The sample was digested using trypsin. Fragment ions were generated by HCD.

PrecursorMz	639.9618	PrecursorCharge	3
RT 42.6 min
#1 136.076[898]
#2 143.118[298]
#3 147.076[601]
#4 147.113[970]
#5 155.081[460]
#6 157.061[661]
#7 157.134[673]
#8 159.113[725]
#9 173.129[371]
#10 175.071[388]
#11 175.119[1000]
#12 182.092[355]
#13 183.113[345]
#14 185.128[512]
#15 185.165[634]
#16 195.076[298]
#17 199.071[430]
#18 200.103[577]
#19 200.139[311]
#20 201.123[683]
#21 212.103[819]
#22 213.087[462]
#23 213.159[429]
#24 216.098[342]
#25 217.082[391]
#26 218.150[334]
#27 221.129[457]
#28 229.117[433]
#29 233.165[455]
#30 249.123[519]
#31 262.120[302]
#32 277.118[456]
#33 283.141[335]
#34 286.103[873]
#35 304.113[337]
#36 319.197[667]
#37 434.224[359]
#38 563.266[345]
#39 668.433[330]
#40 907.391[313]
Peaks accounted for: y_1 at 147.113, y_2 at 218.150, y_3 at 319.197, y_4 at 434.224, y_5 at 563.266, y_8 at 907.391, b_2 at 175.071, b_3 at 304.113, y_2-H2O at 200.139, y_2-NH3 at 201.123, b_2-H2O at 157.061, b_3-H2O at 286.103, a_2 at 147.076
Call: SSEFLAQTFNTEEDTAK
Posterior probability: 99%
Mods: none; Calculated monoisotopic mass: 1916.8640 Da; Mass error: -0.2 ppm; Share of listed intensity explained: 34%; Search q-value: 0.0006; Stretches of unproven order: F4-F9, N10-E12